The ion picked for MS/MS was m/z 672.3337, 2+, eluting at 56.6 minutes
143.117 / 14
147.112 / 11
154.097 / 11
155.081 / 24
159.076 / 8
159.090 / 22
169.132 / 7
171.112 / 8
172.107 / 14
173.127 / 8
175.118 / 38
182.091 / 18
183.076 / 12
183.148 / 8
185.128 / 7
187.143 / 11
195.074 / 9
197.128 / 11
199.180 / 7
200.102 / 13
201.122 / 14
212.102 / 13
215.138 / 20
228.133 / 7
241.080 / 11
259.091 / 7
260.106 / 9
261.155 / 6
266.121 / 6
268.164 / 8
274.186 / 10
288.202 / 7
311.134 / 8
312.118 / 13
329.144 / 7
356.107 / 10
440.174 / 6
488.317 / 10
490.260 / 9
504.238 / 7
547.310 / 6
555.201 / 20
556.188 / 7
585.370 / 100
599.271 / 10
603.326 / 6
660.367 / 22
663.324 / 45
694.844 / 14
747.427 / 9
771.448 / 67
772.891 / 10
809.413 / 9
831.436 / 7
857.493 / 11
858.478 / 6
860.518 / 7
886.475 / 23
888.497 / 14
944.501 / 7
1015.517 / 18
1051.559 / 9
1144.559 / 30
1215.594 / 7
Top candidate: QAEEDWPSLLR
Reliability: 0.99
Formula: C59H90N16O20 | Calculated monoisotopic mass: 1342.6517 Da | Bonds covered: 9 of 10 | Source protein: Peptidase M16C associated domain-containing protein (PHATRDRAFT_232, B7FSD7) | Order not shown by the fragments: S8-L9
Fragment assignments:
* 159.090 = Imm-W
* 172.107 = a2
* 173.127 = SL-CO internal
* 175.118 = y1
* 182.091 = b2-H2O
* 183.076 = b2-NH3
* 200.102 = b2
* 201.122 = SL internal
* 241.080 = EE-H2O internal
* 259.091 = EE internal
* 288.202 = y2
* 311.134 = b3-H2O
* 312.118 = b3-NH3
* 329.144 = b3
* 440.174 = b4-H2O
* 488.317 = y4
* 555.201 = b5-H2O
* 556.188 = b5-NH3
* 585.370 = y5
* 663.324 = precursor-H2O(2+)
* 771.448 = y6
* 886.475 = y7
* 1015.517 = y8
* 1144.559 = y9
* 1215.594 = y10

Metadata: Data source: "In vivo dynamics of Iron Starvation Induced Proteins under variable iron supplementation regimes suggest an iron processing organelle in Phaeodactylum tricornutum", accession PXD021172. The sample analysed here came from Phaeodactylum tricornutum. Recorded for this sample: material: cells. Digestion was done with trypsin. The measurements were made on Q Exactive Plus.